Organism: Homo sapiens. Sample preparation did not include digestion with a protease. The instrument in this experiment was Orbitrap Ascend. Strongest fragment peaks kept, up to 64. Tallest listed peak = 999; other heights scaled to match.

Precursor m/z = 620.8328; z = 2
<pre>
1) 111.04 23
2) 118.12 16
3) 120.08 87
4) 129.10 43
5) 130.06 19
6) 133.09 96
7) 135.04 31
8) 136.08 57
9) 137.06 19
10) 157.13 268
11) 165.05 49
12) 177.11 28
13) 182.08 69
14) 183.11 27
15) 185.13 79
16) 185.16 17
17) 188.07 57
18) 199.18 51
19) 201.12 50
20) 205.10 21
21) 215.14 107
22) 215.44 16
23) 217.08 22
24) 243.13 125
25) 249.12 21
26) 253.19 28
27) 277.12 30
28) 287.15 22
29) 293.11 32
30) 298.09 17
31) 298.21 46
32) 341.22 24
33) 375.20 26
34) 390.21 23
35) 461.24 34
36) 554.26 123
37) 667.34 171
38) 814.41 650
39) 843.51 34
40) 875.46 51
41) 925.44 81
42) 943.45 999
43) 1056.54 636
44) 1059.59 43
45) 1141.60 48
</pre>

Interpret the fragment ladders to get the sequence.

The precursor at m/z 620.8328 with charge 2+ has a neutral mass of 1239.651 Da.

y series, read from the C-terminus, beginning at water plus a proton (19.018):
y1 182.08: +163.06 = Y
y? 554.26: +372.18 = an unassigned stretch
y? 667.34: +113.08 = L/I
y? 814.41: +147.07 = F
y? 943.45: +129.04 = E
y? 1056.54: +113.09 = L/I
From the last y ion up to MH+: 184.12 = a gap (could be A + L/I, in either order)

b series, read from the N-terminus, starting from a proton (1.007):
b2 185.13: +184.12 = a gap (could be A + L/I, in either order)
b3 298.21: +113.08 = L/I
b? 843.51: +545.30 = an unassigned stretch
b? 1059.59: +216.08 = a gap (could be C + L/I, or D + T, or E + S, in either order)
Taking water and the last b ion from MH+ leaves 163.06 = Y

Between the cleavages of b 843.51 and y 554.26, by the precursor mass: 156.10 = R

Sequence with mass gaps: [gap 184.12]LEFLR[gap 216.08]Y. L is written for L/I.

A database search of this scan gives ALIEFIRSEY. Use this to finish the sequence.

184.12 Da is AL, whose residues add up to 184.121.
216.08 Da is SE, whose residues add up to 216.075.
Total: 1239.650 Da calculated, 1239.651 Da from the precursor.

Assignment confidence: 99%
Peak identities:
  943.45 y7
  814.41 y6
  1056.54 y8
  157.13 a2
  667.34 y5
  243.13 internal-IE
  554.26 y4
  215.14 internal-IE-CO
  120.08 imm(F)
  925.44 y7-H2O
  185.13 b2
  182.08 y1
  136.08 imm(Y)
  298.21 b3
  1059.59 b9
  843.51 b7
  293.11 y2-H2O
  277.12 internal-EF
  390.21 internal-IEF
  217.08 internal-SE
  249.12 internal-EF-CO